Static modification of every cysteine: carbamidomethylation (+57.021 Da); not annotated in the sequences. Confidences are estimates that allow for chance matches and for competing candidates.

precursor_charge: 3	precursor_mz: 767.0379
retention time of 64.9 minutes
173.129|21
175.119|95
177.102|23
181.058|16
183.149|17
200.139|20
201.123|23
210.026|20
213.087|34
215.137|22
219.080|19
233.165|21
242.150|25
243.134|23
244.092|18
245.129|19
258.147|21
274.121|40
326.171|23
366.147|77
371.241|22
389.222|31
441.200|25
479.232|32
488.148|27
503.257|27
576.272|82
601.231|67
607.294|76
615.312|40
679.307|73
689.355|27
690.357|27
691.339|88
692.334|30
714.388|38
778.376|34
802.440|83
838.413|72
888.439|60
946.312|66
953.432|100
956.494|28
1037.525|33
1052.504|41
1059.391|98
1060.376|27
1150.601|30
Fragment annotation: y3 +NQK at 389.222, y4 +N at 503.257, y6 +ST at 691.339, y7 +F at 838.413, y8 +D at 953.432, y9 +V at 1052.504, b2 +AM[+15.9949] at 219.080, b3 +F at 366.147, b4 +L at 479.232, b5 +Q at 607.294, y2-NH3 at 258.147, int(PDL) at 326.171, int(PDLD) at 441.200
Proposed sequence: AM[+15.9949]FLQPDLDSLVDFSTNNQK (99%)
PTMs: oxidation on M2 | Chemical formula: C100H155N25O35S | Calculated monoisotopic mass: 2298.0838 Da | Precursor error: +3.5 ppm | Matched intensity: 32% | Bond coverage: 10 of 19 | Species: Homo sapiens | Precursor neutral mass: 2298.092 Da

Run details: Sample from Homo sapiens. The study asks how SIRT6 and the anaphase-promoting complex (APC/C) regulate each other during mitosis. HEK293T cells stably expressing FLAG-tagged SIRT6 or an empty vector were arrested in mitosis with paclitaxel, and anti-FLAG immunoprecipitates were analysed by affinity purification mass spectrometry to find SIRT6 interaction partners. Sample details: strain: HEK293T; material: cells; treatment: paclitaxel (mitotic arrest); time: mitosis; medium: DMEM with 10% fetal bovine serum; extract: anti-FLAG immunoprecipitation, in-gel digest. The digest was prepared with trypsin. The instrument in this experiment was Q Exactive HF; ions were fragmented by HCD.